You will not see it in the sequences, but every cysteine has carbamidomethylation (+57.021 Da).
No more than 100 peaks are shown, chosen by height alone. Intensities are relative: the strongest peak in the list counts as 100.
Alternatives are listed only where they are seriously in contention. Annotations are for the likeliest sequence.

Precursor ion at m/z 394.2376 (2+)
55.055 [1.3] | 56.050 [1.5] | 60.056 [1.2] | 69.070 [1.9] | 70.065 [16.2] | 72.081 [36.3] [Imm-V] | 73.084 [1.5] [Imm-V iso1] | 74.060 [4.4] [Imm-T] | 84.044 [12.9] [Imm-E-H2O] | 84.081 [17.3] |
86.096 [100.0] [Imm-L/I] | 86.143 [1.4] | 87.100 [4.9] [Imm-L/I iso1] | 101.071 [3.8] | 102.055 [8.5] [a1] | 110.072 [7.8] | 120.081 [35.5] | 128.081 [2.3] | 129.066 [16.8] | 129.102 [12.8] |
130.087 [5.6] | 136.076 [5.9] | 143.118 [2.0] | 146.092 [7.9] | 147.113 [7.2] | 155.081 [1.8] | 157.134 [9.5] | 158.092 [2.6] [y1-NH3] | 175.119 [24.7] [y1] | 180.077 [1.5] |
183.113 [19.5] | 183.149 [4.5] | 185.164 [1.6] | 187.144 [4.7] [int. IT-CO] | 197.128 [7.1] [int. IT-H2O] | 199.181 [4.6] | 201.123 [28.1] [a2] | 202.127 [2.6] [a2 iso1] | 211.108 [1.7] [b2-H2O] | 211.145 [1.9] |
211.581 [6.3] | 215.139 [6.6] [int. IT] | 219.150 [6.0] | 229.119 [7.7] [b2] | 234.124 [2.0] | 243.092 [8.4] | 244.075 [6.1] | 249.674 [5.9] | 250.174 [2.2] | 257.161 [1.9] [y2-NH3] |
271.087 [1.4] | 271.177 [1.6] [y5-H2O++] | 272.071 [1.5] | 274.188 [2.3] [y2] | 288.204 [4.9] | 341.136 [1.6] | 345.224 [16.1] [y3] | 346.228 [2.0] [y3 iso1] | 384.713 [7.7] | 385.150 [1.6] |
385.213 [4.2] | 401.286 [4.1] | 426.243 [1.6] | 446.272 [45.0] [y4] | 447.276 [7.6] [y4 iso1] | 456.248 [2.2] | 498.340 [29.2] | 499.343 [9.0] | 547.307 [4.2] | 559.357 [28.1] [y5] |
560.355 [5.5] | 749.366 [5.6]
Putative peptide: EVITAVR (99%)
PTMs: none
Formula: C34H62N10O11
Precursor error: +0.9 ppm
Matched intensity: 53%
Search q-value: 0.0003
Source protein: Collagen alpha-3(VI) chain (COL6A3, P12111)
Protein positions: 507-513
Species: Homo sapiens
Observed mass: 786.461 Da
Order not fixed by the main ion series: E1-V2

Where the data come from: The material is from Homo sapiens. Conditions of this sample: material: aortic valve leaflet; extract: 4 M guanidine hydrochloride extract (core matrisome), deglycosylated. enzyme=trypsin. The mass spectrometer used was Q Exactive HF, with HCD as the fragmentation method.